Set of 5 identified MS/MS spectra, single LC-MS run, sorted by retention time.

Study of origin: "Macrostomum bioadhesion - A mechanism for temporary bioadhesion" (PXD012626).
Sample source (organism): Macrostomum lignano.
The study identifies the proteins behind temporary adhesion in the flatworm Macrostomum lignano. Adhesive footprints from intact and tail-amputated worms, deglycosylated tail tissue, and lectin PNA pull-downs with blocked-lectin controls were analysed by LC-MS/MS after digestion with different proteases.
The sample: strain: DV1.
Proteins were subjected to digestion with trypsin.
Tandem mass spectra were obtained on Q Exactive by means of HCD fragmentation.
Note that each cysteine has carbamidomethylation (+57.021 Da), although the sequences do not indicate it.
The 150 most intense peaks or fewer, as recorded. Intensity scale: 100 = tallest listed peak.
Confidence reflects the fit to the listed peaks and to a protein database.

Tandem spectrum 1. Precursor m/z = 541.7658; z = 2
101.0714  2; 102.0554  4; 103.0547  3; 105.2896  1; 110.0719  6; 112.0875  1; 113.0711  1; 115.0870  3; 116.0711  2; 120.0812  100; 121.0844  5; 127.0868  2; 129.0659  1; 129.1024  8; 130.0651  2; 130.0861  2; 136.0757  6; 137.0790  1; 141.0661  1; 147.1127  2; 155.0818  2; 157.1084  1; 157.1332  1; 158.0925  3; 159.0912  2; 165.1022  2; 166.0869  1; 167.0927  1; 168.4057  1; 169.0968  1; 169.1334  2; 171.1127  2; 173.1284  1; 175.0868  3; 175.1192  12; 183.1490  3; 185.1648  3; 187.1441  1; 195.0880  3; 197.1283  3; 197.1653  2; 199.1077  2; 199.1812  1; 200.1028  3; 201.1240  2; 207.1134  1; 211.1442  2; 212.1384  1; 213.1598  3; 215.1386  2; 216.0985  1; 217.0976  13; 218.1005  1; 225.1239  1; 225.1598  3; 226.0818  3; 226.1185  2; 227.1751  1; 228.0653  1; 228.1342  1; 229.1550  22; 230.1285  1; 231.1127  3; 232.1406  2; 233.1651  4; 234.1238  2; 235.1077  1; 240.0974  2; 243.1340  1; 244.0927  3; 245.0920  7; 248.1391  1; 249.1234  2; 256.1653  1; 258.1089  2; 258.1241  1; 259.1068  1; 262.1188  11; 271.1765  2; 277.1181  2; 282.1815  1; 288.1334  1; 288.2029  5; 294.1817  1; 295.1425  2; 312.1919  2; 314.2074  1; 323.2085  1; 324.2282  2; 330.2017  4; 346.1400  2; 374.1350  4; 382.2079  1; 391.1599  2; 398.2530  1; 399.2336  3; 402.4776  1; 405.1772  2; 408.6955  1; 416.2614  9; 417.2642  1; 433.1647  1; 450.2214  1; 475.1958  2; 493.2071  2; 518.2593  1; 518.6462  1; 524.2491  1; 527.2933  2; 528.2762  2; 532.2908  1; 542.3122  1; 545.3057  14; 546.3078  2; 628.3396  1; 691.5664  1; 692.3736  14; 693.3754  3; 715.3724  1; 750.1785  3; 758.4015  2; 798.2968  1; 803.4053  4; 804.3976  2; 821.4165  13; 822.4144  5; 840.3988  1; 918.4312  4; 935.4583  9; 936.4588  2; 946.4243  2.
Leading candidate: FNEFEQLR
Estimated confidence: 99%
Bonds covered: 7 of 7
Observed mass: 1081.517 Da
Order taken from the database: none
Peak identities: imm. Q = 101.0714, imm. E = 102.0554, imm. R-NH3 = 112.0875, imm. F = 120.0812, imm. F M+1 = 121.0844, y1-H2O = 157.1084, y1-NH3 = 158.0925, y1 = 175.1192, int(NE-CO) = 216.0985, int(NE-H2O) = 226.0818, a2 = 234.1238, int(EQ-H2O) = 240.0974, int(NE) = 244.0927, b2-NH3 = 245.0920, int(EF-CO) = 249.1234, int(EQ) = 258.1089, int(EF-H2O) = 259.1068, b2 = 262.1188, y2-NH3 = 271.1765, int(EF) = 277.1181, y2 = 288.2029, b3-NH3 = 374.1350, b3 = 391.1599, y3-H2O = 398.2530, y3-NH3 = 399.2336, int(FEQ) = 405.1772, y3 = 416.2614, y3 M+1 = 417.2642, int(FEQL) = 518.2593, y4-H2O = 527.2933, y4-NH3 = 528.2762, y4 = 545.3057, y4 M+1 = 546.3078, y5 = 692.3736, y5 M+1 = 693.3754, y6-H2O = 803.4053, y6 = 821.4165, y6 M+1 = 822.4144, y7-NH3 = 918.4312, y7 = 935.4583, y7 M+1 = 936.4588

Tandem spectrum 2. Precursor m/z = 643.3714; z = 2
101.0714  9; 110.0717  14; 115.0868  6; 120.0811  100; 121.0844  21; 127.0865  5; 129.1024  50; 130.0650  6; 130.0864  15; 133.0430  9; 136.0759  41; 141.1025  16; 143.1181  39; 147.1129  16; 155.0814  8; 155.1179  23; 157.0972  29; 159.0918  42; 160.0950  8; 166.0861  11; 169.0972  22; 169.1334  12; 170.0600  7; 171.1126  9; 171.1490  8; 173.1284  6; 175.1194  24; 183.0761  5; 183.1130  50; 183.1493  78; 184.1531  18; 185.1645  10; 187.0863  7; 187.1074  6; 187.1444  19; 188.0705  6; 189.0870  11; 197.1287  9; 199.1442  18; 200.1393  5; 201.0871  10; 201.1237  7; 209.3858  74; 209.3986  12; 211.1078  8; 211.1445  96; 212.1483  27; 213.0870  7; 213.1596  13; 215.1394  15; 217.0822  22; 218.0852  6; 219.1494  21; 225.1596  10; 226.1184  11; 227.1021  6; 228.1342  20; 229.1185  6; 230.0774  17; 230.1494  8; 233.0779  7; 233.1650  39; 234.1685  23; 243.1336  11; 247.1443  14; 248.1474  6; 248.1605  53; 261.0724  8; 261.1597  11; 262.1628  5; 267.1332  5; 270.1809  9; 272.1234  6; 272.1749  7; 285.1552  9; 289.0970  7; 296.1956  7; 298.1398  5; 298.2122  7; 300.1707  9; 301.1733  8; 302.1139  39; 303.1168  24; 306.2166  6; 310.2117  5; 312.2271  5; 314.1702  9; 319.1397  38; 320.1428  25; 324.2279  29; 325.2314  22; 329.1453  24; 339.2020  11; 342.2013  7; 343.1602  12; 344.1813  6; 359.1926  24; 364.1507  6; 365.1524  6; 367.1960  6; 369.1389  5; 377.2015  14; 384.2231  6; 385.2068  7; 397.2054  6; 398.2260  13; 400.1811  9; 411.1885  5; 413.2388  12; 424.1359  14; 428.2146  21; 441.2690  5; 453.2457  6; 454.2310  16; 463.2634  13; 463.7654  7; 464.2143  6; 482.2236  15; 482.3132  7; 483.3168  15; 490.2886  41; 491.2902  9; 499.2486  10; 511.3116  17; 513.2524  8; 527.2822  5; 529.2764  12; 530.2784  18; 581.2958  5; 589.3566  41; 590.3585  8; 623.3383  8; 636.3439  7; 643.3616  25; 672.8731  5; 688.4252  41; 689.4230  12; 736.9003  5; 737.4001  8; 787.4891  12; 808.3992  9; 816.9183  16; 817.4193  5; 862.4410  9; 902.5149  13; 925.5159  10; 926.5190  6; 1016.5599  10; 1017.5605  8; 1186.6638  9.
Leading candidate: VGLNDVVVLETK
Estimated confidence: 99%
Bonds covered: 11 of 11
Observed mass: 1284.728 Da
Order taken from the database: none
Peak identities: a2 = 129.1024, y1-NH3 = 130.0864, y1 = 147.1129, b2 = 157.0972, y2-H2O = 230.1494, y2 = 248.1605, b3 = 270.1809, int(GLN) = 285.1552, int(VVV) = 298.2122, int(VVL) = 312.2271, int(DVV) = 314.1702, int(NDV) = 329.1453, int(VLE) = 342.2013, int(LND) = 343.1602, int(LET) = 344.1813, y3-H2O = 359.1926, b4-NH3 = 367.1960, y3 = 377.2015, b4 = 384.2231, int(GLND) = 400.1811, int(DVVV) = 413.2388, int(NDVV) = 428.2146, int(VVLE) = 441.2690, b5-NH3 = 482.2236, y4 = 490.2886, y4 M+1 = 491.2902, b5 = 499.2486, b6-NH3 = 581.2958, y5 = 589.3566, y5 M+1 = 590.3585, y6 = 688.4252, y6 M+1 = 689.4230, y7 = 787.4891, y8 = 902.5149, y9 = 1016.5599, y9 M+1 = 1017.5605, y11 = 1186.6638

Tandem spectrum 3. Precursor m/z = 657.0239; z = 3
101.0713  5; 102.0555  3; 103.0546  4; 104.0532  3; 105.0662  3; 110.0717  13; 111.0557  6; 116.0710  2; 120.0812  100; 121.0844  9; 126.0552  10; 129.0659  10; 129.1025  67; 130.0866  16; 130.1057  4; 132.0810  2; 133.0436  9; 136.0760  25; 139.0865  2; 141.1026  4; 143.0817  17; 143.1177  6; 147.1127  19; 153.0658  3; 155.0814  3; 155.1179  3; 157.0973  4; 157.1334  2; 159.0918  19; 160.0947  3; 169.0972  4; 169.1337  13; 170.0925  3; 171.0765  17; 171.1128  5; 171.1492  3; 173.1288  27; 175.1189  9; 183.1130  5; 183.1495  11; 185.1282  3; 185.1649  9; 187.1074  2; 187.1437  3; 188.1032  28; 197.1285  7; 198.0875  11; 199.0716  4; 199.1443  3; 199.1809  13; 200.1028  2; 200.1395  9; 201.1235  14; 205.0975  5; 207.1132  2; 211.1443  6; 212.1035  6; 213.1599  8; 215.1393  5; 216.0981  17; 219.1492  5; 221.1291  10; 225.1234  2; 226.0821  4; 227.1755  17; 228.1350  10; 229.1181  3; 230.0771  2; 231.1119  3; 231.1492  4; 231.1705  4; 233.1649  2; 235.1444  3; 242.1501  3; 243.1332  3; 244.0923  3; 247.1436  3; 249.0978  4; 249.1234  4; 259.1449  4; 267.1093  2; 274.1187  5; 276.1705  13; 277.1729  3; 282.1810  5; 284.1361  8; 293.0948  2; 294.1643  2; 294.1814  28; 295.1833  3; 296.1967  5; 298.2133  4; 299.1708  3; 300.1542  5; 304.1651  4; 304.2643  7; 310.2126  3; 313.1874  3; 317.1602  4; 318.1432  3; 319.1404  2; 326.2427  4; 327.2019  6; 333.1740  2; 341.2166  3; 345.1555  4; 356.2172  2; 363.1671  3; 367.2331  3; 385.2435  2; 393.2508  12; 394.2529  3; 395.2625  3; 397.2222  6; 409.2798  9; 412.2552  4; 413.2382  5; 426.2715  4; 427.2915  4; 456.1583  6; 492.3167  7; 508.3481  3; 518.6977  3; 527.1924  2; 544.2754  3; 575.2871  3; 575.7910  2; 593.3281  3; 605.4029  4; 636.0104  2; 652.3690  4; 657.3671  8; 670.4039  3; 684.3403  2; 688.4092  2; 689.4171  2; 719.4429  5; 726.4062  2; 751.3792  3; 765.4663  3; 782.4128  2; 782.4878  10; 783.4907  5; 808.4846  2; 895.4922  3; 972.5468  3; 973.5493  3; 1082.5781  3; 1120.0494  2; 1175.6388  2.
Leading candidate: NTFGVFKNDNLNIVVFK
Estimated confidence: 99%
Bonds covered: 10 of 16
Protein: Dynein light chain (BOX15_Mlig014142g2, A0A267FSA6)
Residues: 93-109
Observed mass: 1968.050 Da
Order taken from the database: N1-T2, G4-F6, N8-L11
Peak identities: imm. F = 120.0812, imm. F M+1 = 121.0844, y1-H2O = 129.1025, y1-NH3 = 130.0866, y1-H2O M+1 = 130.1057, y1 = 147.1127, a2 = 188.1032, y3^2 = 197.1285, b2-H2O = 198.0875, b2-NH3 = 199.0716, b2 = 216.0981, y2-H2O = 276.1705, y2-H2O M+1 = 277.1729, y2 = 294.1814, y2 M+1 = 295.1833, int(FGV) = 304.1651, int(NIV) = 327.2019, int(LNI) = 341.2166, b3-H2O = 345.1555, b3 = 363.1671, y3 = 393.2508, y3 M+1 = 394.2529, int(NIVV) = 426.2715, y4 = 492.3167, y5 = 605.4029, y11^2 = 652.3690, y6 = 719.4429, y10 = 1175.6388

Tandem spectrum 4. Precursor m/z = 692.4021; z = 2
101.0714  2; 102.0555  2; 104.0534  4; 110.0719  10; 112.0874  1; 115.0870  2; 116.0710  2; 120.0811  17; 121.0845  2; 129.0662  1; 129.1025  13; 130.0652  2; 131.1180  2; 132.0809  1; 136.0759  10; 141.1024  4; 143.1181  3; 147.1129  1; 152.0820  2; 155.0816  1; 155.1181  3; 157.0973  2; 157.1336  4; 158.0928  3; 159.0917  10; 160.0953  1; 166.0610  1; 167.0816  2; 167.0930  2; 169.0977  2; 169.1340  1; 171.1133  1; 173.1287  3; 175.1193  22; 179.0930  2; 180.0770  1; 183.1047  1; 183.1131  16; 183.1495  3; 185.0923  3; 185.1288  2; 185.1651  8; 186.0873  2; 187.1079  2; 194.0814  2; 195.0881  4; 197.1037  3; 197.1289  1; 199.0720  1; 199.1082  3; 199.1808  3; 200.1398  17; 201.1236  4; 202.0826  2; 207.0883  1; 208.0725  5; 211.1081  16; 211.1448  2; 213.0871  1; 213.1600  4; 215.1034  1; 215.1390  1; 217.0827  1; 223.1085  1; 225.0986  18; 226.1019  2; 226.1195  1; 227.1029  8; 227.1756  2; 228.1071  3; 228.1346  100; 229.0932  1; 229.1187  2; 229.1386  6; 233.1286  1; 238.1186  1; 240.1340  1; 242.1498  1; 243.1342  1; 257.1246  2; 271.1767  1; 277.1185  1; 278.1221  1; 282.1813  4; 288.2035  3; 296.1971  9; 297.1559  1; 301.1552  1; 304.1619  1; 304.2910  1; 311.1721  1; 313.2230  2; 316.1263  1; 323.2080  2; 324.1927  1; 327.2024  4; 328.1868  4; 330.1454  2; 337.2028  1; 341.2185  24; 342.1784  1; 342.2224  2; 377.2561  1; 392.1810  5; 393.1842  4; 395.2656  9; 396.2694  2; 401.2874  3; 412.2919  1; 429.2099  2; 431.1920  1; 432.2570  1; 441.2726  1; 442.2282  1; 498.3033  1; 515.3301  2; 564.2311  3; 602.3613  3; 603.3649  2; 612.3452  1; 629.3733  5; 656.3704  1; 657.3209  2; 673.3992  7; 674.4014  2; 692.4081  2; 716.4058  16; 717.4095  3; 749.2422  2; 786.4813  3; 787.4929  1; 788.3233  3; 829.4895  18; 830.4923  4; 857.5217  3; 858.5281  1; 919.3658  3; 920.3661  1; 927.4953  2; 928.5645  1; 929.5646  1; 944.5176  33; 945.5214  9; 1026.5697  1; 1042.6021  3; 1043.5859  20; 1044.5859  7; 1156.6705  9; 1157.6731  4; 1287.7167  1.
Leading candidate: LNLVDLSNNLIR
Estimated confidence: 99%
Bonds covered: 10 of 11
Observed mass: 1382.790 Da
Order taken from the database: L1-N2
Peak identities: imm. R-NH3 = 112.0874, y1-NH3 = 158.0928, int(LS-CO) = 173.1287, y1 = 175.1193, int(LS-H2O) = 183.1131, int(LV-CO) = 185.1651, int(VD-CO) = 187.1079, int(LI-CO) = 199.1808, a2 = 200.1398, int(LS) = 201.1236, int(SN) = 202.0826, b2-NH3 = 211.1081, int(LV) = 213.1600, int(VD) = 215.1034, int(LI) = 227.1756, b2 = 228.1346, int(NN) = 229.0932, int(DL) = 229.1187, b2 M+1 = 229.1386, y2-NH3 = 271.1767, y2 = 288.2035, a3 = 313.2230, int(SNN) = 316.1263, b3-H2O = 323.2080, b3-NH3 = 324.1927, int(NLV) = 327.2024, int(LVD) = 328.1868, b3 = 341.2185, int(NNL) = 342.1784, b3 M+1 = 342.2224, y3 = 401.2874, int(LSNN) = 429.2099, int(LVDL) = 441.2726, int(NLVD) = 442.2282, y4-NH3 = 498.3033, y4 = 515.3301, y5-NH3 = 612.3452, y5 = 629.3733, y6 = 716.4058, y6 M+1 = 717.4095, y7 = 829.4895, y7 M+1 = 830.4923, y8-NH3 = 927.4953, y8 = 944.5176, y8 M+1 = 945.5214, y9 = 1043.5859, y9 M+1 = 1044.5859, y10 = 1156.6705, y10 M+1 = 1157.6731

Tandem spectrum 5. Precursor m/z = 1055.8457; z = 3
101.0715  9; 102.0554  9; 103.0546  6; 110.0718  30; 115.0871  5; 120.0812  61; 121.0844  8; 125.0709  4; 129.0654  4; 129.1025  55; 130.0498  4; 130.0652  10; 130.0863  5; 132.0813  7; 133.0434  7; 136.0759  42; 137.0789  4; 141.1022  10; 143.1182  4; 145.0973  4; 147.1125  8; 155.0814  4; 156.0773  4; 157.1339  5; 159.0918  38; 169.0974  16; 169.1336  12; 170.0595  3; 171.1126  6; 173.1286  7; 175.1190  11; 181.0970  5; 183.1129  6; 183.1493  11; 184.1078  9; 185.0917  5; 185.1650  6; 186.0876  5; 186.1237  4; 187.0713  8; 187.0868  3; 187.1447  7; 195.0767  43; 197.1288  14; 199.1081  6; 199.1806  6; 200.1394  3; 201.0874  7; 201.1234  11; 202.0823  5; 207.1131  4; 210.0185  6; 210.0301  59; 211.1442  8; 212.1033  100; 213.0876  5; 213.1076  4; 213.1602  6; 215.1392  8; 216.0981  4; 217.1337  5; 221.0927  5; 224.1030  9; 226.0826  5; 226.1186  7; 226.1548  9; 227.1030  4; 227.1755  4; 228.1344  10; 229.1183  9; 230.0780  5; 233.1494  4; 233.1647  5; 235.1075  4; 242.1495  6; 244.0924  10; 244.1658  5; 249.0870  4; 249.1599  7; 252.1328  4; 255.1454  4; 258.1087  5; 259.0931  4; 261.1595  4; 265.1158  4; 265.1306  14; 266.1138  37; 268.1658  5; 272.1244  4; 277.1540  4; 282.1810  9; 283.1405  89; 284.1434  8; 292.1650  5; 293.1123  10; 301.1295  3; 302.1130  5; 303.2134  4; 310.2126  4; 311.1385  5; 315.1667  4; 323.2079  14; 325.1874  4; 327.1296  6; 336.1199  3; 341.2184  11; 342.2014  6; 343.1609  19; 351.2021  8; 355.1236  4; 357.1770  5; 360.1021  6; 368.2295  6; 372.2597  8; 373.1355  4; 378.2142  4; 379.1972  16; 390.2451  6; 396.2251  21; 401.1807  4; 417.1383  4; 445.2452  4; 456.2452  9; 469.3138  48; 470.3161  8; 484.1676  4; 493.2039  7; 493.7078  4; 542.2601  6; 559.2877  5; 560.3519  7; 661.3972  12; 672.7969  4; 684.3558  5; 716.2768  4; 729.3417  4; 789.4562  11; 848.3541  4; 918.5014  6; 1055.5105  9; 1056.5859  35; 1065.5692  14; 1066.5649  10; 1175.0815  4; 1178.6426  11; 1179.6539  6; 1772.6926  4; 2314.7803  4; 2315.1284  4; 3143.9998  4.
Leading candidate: NPAIYEEGGEEDDILNDIIFEQTGLSRK
Estimated confidence: 99%
Bonds covered: 14 of 27
Observed mass: 3164.515 Da
Order taken from the database: N1-P2, G8-I18, G24-L25
Peak identities: imm. Q = 101.0715, imm. E = 102.0554, imm. F = 120.0812, imm. F M+1 = 121.0844, y1-H2O = 129.1025, y1-NH3 = 130.0863, imm. Y = 136.0759, imm. Y M+1 = 137.0789, int(PA-CO) = 141.1022, int(GL-CO) = 143.1182, y1 = 147.1125, int(PA) = 169.0974, int(GL) = 171.1126, int(LS-CO) = 173.1286, int(LS-H2O) = 183.1129, a2 = 184.1078, int(EG) = 187.0713, b2-NH3 = 195.0767, int(IL-CO) = 199.1806, int(LN-CO) = 200.1394, int(LS) = 201.1234, int(ND-CO) = 202.0823, b2 = 212.1033, b2 M+1 = 213.1076, int(EGG-H2O) = 226.0826, int(IL) = 227.1755, int(LN) = 228.1344, int(DI) = 229.1183, int(ND) = 230.0780, int(IF-CO) = 233.1647, int(EGG) = 244.0924, int(IY-CO) = 249.1599, a3 = 255.1454, int(EQ) = 258.1087, int(EE) = 259.0931, int(IF) = 261.1595, int(YE-CO) = 265.1158, b3-H2O = 265.1306, b3-NH3 = 266.1138, int(IY) = 277.1540, int(PAI) = 282.1810, b3 = 283.1405, b3 M+1 = 284.1434, int(YE) = 293.1123, y2 = 303.2134, int(ILN) = 341.2184, int(DIL) = 342.2014, int(LND) = 343.1609, int(EDD) = 360.1021, a4 = 368.2295, int(EEGG) = 373.1355, b4-H2O = 378.2142, b4-NH3 = 379.1972, y3 = 390.2451, b4 = 396.2251, int(PAIY) = 445.2452, int(DILN) = 456.2452, b5-NH3 = 542.2601, b5 = 559.2877, y5 = 560.3519, y6 = 661.3972, y7 = 789.4562, y8 = 918.5014, y9 = 1065.5692, y9 M+1 = 1066.5649, y21^2 = 1175.0815, y10 = 1178.6426, y10 M+1 = 1179.6539